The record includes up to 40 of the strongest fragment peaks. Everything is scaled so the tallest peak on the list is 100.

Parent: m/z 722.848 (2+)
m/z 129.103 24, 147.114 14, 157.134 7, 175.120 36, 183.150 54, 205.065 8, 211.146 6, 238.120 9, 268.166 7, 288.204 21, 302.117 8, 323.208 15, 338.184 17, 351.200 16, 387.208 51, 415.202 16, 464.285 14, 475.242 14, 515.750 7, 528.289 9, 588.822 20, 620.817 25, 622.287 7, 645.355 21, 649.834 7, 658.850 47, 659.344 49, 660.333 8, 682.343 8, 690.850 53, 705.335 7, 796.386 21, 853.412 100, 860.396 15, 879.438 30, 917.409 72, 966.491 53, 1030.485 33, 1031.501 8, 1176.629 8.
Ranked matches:
  M[Oxidation]GPILGHTM[Oxidation]HYR: 0.99
Modified residues: oxidation on M1 and oxidation on M9; Elemental formula: C62H97N19O17S2; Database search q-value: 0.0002; Source protein: Large ribosomal subunit protein uL23cz/uL23cy (rpl23-A, P61845); Protein positions: 62-73; Neutral mass: 1443.681 Da
Fragment annotation:
175.120 y1
205.065 b2
238.120 b3-64
268.166 internal GPI
302.117 b3
338.184 y2
387.208 a4
415.202 b4
464.285 b5-64
475.242 y3
515.750 y8^2
528.289 b5
588.822 y10-64^2
620.817 y10^2
622.287 y4
690.850 precursor-64^2
796.386 y6-64
853.412 y7-64
860.396 y6
917.409 y7
966.491 y8-64
1030.485 y8
1176.629 y10-64

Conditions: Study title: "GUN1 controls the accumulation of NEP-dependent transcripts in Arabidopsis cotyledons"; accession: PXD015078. The specimen is from Arabidopsis thaliana. Soluble proteins from ground 6 DAS seedlings in HEPES buffer, short SDS-PAGE, in-gel trypsin digestion; nanoLC on a 40 cm C18 column, 60 min gradient, Q Exactive HF DDA (top 30). Proteins were digested with trypsin.